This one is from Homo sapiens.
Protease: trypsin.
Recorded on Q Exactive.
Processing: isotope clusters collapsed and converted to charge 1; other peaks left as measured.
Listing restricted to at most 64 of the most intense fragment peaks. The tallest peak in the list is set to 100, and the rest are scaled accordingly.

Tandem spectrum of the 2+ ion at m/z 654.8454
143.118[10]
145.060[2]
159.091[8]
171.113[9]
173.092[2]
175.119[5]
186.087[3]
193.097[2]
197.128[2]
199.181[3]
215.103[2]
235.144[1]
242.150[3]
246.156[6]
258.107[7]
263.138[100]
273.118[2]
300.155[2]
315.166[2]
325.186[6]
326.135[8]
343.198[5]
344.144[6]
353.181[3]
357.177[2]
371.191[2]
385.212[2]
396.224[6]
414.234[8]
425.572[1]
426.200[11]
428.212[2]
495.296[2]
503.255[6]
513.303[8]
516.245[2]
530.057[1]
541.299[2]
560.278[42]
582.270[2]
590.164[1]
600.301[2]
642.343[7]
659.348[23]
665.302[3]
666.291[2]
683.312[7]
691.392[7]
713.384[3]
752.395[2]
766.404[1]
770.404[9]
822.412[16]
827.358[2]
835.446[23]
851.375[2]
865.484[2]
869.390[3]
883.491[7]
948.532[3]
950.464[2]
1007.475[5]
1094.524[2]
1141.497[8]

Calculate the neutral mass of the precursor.
Computed: 1307.676 Da. Method: (m/z − 1.00728) × 2.

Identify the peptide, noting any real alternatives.
#1 AVATAVEQIYPF [confident, 99%]

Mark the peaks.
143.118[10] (a2)
145.060[2] (n/a)
159.091[8] (n/a)
171.113[9] (b2)
173.092[2] (AT internal)
175.119[5] (n/a)
186.087[3] (n/a)
193.097[2] (n/a)
197.128[2] (n/a)
199.181[3] (n/a)
215.103[2] (n/a)
235.144[1] (n/a)
242.150[3] (b3)
246.156[6] (n/a)
258.107[7] (EQ internal)
263.138[100] (y2)
273.118[2] (n/a)
300.155[2] (AVE internal)
315.166[2] (n/a)
325.186[6] (b4-H2O)
326.135[8] (n/a)
343.198[5] (b4)
344.144[6] (n/a)
353.181[3] (EQI-H2O internal)
357.177[2] (VEQ internal)
371.191[2] (EQI internal)
385.212[2] (n/a)
396.224[6] (b5-H2O)
414.234[8] (b5)
425.572[1] (n/a)
426.200[11] (y3)
428.212[2] (AVEQ internal)
495.296[2] (b6-H2O)
503.255[6] (n/a)
513.303[8] (b6)
516.245[2] (n/a)
530.057[1] (n/a)
541.299[2] (n/a)
560.278[42] (n/a)
582.270[2] (n/a)
590.164[1] (n/a)
600.301[2] (n/a)
642.343[7] (b7)
659.348[23] (n/a)
665.302[3] (n/a)
666.291[2] (n/a)
683.312[7] (n/a)
691.392[7] (n/a)
713.384[3] (n/a)
752.395[2] (b8-H2O)
766.404[1] (n/a)
770.404[9] (b8)
822.412[16] (n/a)
827.358[2] (n/a)
835.446[23] (n/a)
851.375[2] (n/a)
865.484[2] (b9-H2O)
869.390[3] (n/a)
883.491[7] (b9)
948.532[3] (n/a)
950.464[2] (n/a)
1007.475[5] (n/a)
1094.524[2] (n/a)
1141.497[8] (n/a)